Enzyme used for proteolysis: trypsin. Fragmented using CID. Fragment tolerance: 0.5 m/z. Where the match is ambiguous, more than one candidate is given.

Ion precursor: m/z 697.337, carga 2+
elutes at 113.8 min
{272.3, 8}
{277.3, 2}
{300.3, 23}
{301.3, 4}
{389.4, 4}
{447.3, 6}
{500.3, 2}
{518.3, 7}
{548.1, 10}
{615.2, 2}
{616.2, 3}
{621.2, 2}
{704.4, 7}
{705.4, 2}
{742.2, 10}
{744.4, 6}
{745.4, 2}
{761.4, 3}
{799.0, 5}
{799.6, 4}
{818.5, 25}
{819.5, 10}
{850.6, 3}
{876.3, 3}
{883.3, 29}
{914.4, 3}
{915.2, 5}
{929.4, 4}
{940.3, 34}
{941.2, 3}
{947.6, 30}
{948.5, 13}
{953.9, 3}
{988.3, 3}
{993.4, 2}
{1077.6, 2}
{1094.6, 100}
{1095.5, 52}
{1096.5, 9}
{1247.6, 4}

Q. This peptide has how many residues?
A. 11 residues.

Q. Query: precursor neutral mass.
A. Taking the proton mass 1.00728 off the m/z and then multiplying by 2 gives 1392.659 Da.

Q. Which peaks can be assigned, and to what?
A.
272.3,a2
300.3,b2
389.4,y3
447.3,b3
500.3,y4-H2O
518.3,y4
548.1,y9^2+
704.4,y6
705.4,y6 isotope
744.4,b6-NH3
745.4,b6-NH3 isotope
761.4,b6
818.5,y7
819.5,y7 isotope
876.3,b7
929.4,y8-H2O
947.6,y8
948.5,y8 isotope
1077.6,y9-NH3
1094.6,y9
1095.5,y9 isotope
1247.6,b10

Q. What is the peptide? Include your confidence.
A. LWFENADEIEK (99%)

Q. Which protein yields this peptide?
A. Lipoprotein ABC transporter permease (B9G79_03545, A0A1Z3N5F9, Bdellovibrio bacteriovorus), residues 77 to 87.

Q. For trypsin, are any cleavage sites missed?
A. Zero.

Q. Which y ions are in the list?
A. y3, y4, y6, y7, y8 and y9.